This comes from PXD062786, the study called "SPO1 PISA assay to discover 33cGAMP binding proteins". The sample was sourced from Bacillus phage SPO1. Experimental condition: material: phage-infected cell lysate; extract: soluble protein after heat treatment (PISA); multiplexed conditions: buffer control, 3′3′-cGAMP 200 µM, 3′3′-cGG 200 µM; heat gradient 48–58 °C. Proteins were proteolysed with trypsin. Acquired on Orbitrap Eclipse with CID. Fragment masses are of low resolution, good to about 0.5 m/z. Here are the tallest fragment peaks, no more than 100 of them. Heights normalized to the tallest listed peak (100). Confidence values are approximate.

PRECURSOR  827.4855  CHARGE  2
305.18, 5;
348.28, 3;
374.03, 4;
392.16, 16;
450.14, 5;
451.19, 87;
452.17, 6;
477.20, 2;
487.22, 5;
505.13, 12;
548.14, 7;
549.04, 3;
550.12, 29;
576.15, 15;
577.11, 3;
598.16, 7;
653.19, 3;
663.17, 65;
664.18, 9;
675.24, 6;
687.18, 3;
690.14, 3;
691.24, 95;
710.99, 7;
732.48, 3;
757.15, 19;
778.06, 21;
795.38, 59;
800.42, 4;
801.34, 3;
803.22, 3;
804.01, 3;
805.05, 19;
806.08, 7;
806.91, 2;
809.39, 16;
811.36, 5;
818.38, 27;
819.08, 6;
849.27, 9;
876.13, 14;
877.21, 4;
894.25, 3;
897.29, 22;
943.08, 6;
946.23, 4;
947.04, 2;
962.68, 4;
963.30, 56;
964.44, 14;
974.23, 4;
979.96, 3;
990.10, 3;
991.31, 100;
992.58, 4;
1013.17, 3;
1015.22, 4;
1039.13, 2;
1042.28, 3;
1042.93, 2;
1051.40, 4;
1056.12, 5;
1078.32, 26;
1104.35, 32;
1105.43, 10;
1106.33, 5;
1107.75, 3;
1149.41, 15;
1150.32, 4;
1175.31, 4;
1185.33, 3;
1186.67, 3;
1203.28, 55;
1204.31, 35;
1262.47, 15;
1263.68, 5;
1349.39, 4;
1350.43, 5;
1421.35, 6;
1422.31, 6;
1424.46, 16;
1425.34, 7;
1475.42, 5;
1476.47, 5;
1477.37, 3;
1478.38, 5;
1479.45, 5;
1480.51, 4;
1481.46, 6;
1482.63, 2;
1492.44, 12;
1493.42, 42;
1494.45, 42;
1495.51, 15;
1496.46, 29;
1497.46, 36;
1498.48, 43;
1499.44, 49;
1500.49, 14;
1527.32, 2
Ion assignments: 451.19 (y1), 550.12 (y2), 663.17 (y3), 778.06 (y4), 849.27 (y5), 963.30 (y6), 1078.32 (y7), 1149.41 (y8), 1262.47 (y9), 392.16 (b1), 505.13 (b2), 576.15 (b3), 691.24 (b4), 805.05 (b5), 876.13 (b6), 991.31 (b7), 1104.35 (b8), 1203.28 (b9), 946.23 (y6-NH3), 974.23 (b7-NH3), 1185.33 (b9-H2O), 477.20 (a2), 548.14 (a3), 818.38 (precursor-H2O(2+)), 452.17 (y1 iso1), 577.11 (b3 iso1), 664.18 (y3 iso1), 806.08 (b5 iso1), 877.21 (b6 iso1), 947.04 (y6-NH3 iso1), 964.44 (y6 iso1), 1105.43 (b8 iso1), 1150.32 (y8 iso1), 1204.31 (b9 iso1)
Candidate: [TMTpro]-SLADNADLVK[TMTpro]
Confidence in the match: confident
Alternative assignments: none in contention
Formula: C60[13C]14H126N14[15N]4O23; Calculated monoisotopic mass: 1652.9594 Da; Precursor mass error: -1.8 ppm; Bond coverage: 9 of 9; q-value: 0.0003; Source protein: Gp5.2 (5.2, B6V2N2); Position in protein: 27-36; Protein's organism: Bacillus phage; Residues the ladder does not order: none